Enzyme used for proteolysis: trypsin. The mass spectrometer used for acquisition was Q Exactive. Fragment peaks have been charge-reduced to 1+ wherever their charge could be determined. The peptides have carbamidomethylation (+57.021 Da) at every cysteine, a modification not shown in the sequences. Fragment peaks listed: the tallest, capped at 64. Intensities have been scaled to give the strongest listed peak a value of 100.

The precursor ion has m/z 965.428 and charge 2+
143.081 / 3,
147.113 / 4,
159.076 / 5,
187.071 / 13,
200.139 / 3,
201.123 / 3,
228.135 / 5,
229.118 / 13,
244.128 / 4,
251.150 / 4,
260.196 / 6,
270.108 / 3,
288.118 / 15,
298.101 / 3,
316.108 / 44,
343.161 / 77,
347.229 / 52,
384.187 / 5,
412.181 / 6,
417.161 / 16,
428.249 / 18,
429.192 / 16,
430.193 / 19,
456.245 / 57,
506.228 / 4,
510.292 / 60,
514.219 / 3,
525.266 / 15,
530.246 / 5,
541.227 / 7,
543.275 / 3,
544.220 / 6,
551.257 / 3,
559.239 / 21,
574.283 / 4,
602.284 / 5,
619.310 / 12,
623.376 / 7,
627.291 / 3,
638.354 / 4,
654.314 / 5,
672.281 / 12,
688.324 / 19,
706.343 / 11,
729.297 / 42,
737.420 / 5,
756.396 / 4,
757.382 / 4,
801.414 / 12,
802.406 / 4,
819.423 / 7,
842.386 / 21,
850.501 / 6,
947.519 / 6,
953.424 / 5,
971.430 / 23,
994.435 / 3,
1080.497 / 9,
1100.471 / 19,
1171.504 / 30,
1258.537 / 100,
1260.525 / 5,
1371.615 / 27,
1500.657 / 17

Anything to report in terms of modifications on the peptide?
No, none.

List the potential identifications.
* AATGEEISAEELGGADLHC - secure, 99%

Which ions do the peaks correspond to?
b2 143.081
internal TG 159.076
internal GE 187.071
internal IS 201.123
internal LGG 228.135
internal DL 229.118
b3 244.128
internal LH 251.150
internal TGE-H2O 270.108
internal TGE 288.118
y2 316.108
b5-H2O 412.181
internal TGEE 417.161
y3 429.192
b5 430.193
b6-H2O 541.227
y4 544.220
b6 559.239
b7-H2O 654.314
y6 672.281
y7 729.297
y8 842.386
y9-H2O 953.424
y9 971.430
y10 1100.471
y11 1171.504
y12 1258.537
y13 1371.615
y14 1500.657

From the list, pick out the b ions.
b2, b3, b5 and b6.

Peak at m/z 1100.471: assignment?
The ion y10 accounts for m/z 1100.471: the last 10 residues (EELGGADLHC), charge 1+.

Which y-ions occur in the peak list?
y2, y3, y4, y6, y7, y8, y9, y10, y11, y12, y13 and y14.